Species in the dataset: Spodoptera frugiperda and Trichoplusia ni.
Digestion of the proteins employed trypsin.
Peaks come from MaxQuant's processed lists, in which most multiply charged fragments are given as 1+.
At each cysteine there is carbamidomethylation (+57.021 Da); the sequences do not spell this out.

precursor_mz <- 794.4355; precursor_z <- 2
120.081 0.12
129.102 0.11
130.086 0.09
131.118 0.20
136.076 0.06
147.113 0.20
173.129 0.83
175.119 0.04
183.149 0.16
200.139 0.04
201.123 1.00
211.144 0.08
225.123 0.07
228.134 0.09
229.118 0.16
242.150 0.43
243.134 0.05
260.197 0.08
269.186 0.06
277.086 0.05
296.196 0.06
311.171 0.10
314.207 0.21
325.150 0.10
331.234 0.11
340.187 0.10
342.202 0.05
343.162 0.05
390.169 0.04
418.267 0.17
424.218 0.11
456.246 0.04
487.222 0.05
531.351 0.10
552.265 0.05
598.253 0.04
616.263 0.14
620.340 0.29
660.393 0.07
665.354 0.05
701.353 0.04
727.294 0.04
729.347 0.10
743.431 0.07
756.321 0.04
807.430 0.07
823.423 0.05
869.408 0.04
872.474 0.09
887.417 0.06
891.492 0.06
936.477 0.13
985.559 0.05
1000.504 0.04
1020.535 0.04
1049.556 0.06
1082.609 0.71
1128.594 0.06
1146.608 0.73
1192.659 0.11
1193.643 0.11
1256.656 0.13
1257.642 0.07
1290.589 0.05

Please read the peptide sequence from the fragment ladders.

Taking the precursor at m/z 794.4355 with its charge of 2+, we get a neutral mass of 1586.856 Da.

y series | from C-terminus | start H2O + H+ (19.018):
y1 147.113: +128.095 = K
y2 260.197: +113.084 = L/I
y3 331.234: +71.037 = A
y4 418.267: +87.033 = S
y5 531.351: +113.084 = L/I
y6 660.393: +129.042 = E
y7 807.430: +147.037 = M(+15.99)
y8 936.477: +129.047 = E
y9 1049.556: +113.079 = L/I
y10 1146.608: +97.052 = P
Going from the last y ion to the whole peptide (MH+): 441.26 = residues not identified by this step

b series read N-terminus first; origin at a proton (1.007):
b2 201.123: +200.116 = tentatively L/I + S, or T + V, order unknown
b3 314.207: +113.084 = L/I
b 1257.642: +943.435 = residues not identified by this step
The gap from the last b ion to the whole peptide (MH+, less water) is 312.21, which corresponds to a mass that would fit R + R

Between the cleavages of b 314.207 and y 1146.608, by the precursor mass: 128.06 = Q

These singly charged ions give only part of the sequence: {200.116}LQPLEM[Oxidation]ELSALK. Mass does not tell L from I, so L stands for either.

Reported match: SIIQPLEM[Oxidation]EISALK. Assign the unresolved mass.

The gap of 200.116 is SI, calculated 200.116.
Calculated mass 1586.859 Da; observed 1586.856 Da.

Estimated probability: 0.99
Annotation:
ion	m/z
y1-H2O	129.102
y1-NH3	130.086
y1	147.113
a2	173.129
internal PL-CO	183.149
b2	201.123
internal PL	211.144
internal LE-H2O	225.123
internal IQ	242.150
internal LE	243.134
y2	260.197
internal EM[Oxidation]	277.086
b3-H2O	296.196
b3	314.207
y3	331.234
internal PLE	340.187
internal LEM[Oxidation]	390.169
y4	418.267
internal PLEM[Oxidation]	487.222
y5	531.351
internal PLEM[Oxidation]E	616.263
y6	660.393
internal PLEM[Oxidation]EI	729.347
y7-CH4SO	743.431
y7	807.430
y8-CH4SO	872.474
y8	936.477
y9-CH4SO	985.559
y9	1049.556
y10-CH4SO	1082.609
y10-H2O	1128.594
y10	1146.608
b11-CH4SO	1193.643
y11-H2O	1256.656
b11	1257.642